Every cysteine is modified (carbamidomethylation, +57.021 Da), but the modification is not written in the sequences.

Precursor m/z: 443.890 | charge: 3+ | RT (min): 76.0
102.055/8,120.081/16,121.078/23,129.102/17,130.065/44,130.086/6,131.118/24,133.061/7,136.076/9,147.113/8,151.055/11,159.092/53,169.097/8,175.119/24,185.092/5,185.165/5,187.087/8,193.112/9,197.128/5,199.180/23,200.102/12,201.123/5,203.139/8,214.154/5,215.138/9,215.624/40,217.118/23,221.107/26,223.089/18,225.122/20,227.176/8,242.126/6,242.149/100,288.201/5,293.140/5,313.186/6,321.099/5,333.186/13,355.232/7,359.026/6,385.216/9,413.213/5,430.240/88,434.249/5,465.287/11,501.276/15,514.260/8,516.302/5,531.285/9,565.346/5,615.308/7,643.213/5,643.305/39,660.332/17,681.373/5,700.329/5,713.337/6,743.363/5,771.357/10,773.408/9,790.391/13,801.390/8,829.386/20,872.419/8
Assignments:
mz,ion
102.055,immonium E
159.092,immonium W
175.119,y1
193.112,b3(2+)
215.624,y4(2+)
333.186,y3
385.216,b3
413.213,y4-NH3
430.240,y4
501.276,y5
514.260,b4
615.308,a5
643.305,b5
801.390,a6
829.386,b6
Leading candidate: RIDEEWAPASR - 99%
Modifications: none
Elemental formula: C57H88N18O19
Intensity explained: 36%
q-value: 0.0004
Species: Physcomitrium patens
Precursor neutral mass: 1328.648 Da

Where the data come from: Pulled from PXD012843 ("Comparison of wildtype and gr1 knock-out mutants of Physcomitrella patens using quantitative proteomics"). The sample is from Physcomitrium patens. Recorded for this sample: material: protonema; treatment: low light; mixed genotypes: wild type background (plastid roGFP2 sensor line) and gr1 knockout. Digestion: trypsin. Peptides were fragmented with HCD and the spectra were recorded on Q Exactive.